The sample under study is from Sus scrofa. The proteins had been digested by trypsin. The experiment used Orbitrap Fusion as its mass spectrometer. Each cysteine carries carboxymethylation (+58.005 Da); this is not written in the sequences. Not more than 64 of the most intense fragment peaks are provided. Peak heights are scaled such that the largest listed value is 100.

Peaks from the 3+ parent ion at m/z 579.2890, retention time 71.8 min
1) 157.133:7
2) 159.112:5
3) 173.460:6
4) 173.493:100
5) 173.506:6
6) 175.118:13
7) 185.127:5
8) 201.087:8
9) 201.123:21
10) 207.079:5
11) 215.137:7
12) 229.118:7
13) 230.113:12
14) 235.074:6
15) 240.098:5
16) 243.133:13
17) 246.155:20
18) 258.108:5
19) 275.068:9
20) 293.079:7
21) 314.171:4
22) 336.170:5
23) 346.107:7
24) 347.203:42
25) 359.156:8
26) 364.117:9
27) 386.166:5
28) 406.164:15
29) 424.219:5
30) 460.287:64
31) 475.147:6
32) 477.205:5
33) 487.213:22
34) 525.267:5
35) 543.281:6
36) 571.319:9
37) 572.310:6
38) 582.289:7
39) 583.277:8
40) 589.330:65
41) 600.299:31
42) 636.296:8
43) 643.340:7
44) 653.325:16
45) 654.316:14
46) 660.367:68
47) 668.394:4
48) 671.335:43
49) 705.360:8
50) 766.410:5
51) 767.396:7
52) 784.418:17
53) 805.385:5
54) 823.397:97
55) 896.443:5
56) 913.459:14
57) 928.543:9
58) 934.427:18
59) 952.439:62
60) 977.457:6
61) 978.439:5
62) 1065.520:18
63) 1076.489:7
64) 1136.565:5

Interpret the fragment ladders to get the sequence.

Precursor m/z 579.2890 at 3+ works out to 1734.845 Da neutral mass.

y series, C-terminal end first, starting from the mass of water plus a proton (19.018):
y1 175.118: +156.100 = R
y2 246.155: +71.037 = A
y3 347.203: +101.048 = T
y4 460.287: +113.084 = L/I
y5 589.330: +129.043 = E
y6 660.367: +71.037 = A
y7 823.397: +163.030 = M(+31.99)
y8 952.439: +129.042 = E
y9 1065.520: +113.081 = L/I
y10 1136.565: +71.045 = A
Gap between the last y ion and the whole peptide (MH+): 599.29 = an unread stretch

The b series goes from the N-terminus, and its starting value is a proton (1.007):
b2 230.113: +229.106 = tentatively Q + T, order unknown
b3 359.156: +129.043 = E
b4 487.213: +128.057 = Q
b5 600.299: +113.086 = L/I
b6 671.335: +71.036 = A
b7 784.418: +113.083 = L/I
b8 913.459: +129.041 = E
b9 1076.489: +163.030 = M(+31.99)

That gives [229.106]EQLALEM(+31.99)AELTAR; these steps do not settle the rest. L = Leu or Ile.

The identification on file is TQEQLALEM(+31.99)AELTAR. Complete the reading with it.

TQ weighs 229.106, for the gap of 229.106.
Total: 1734.846 Da calculated, 1734.845 Da from the precursor.

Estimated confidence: probable, 90%
Annotated peaks:
157.133 → LA-CO internal
175.118 → y1
185.127 → LA internal
201.087 → AE internal
207.079 → M(+31.99)A-CO internal
215.137 → LT internal
230.113 → b2
235.074 → M(+31.99)A internal
240.098 → QE-H2O internal
243.133 → LE internal
246.155 → y2
258.108 → QE internal
275.068 → EM(+31.99)-H2O internal
293.079 → EM(+31.99) internal
314.171 → ALE internal
346.107 → EM(+31.99)A-H2O internal
347.203 → y3
359.156 → b3
364.117 → EM(+31.99)A internal
386.166 → QEQ internal
406.164 → LEM(+31.99) internal
460.287 → y4
487.213 → b4
571.319 → y5-H2O
582.289 → b5-H2O
583.277 → b5-NH3
589.330 → y5
600.299 → b5
643.340 → y6-NH3
653.325 → b6-H2O
660.367 → y6
671.335 → b6
766.410 → b7-H2O
767.396 → b7-NH3
784.418 → b7
805.385 → y7-H2O
823.397 → y7
896.443 → b8-NH3
913.459 → b8
934.427 → y8-H2O
952.439 → y8
1065.520 → y9
1076.489 → b9
1136.565 → y10